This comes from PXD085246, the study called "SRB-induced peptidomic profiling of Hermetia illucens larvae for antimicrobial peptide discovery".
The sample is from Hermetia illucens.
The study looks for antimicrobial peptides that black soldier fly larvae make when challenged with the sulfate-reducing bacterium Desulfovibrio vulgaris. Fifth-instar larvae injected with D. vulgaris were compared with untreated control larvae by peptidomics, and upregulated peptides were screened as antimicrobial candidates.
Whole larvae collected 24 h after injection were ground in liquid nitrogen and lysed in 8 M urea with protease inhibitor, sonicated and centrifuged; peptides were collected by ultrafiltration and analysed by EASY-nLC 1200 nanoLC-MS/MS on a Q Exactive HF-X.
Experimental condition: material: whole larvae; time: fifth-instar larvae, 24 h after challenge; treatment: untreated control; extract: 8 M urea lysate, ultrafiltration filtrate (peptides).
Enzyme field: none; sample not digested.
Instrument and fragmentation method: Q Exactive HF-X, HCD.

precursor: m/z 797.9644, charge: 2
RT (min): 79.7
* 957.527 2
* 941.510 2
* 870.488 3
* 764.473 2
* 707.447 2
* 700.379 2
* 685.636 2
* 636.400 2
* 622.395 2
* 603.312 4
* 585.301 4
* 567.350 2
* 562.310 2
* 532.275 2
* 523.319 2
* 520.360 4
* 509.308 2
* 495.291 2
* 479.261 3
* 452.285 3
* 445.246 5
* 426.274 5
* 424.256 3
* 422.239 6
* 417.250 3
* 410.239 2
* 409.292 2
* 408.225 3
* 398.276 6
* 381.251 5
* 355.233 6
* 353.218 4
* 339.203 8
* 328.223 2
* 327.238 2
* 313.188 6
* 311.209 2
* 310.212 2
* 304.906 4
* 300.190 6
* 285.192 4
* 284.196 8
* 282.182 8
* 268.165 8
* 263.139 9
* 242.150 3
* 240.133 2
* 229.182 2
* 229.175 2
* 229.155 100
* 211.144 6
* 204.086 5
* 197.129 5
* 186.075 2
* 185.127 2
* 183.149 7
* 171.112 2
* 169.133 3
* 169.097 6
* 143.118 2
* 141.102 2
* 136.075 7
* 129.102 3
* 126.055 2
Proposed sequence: GLLAAPLAYSAPVAAPI, probability 99%
PTMs: none; Share of listed intensity explained: 69%; Cleavages seen: 11 of 16; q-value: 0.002; Protein: Uncharacterized protein (HERILL_LOCUS5706, A0A7R8ULI3)
Peak labels: 136.075 = imm(Y), 141.102 = int(AP-CO), 143.118 = a2, 169.097 = int(AP), 169.133 = int(PV-CO), 171.112 = b2, 185.127 = int(LA), 197.129 = int(PV), 211.144 = y2-H2O, 229.155 = y2, 240.133 = int(AAP), 242.150 = int(VAA), 268.165 = int(APV), 282.182 = y3-H2O, 284.196 = b3, 300.190 = y3, 327.238 = a4, 339.203 = int(APVA), 353.218 = y4-H2O, 355.233 = b4, 398.276 = a5, 426.274 = b5, 445.246 = int(PLAY), 523.319 = b6, 532.275 = int(PLAYS), 567.350 = y6, 603.312 = int(PLAYSA), 636.400 = b7, 707.447 = b8, 870.488 = y9-H2O, 941.510 = y10-H2O, 957.527 = b10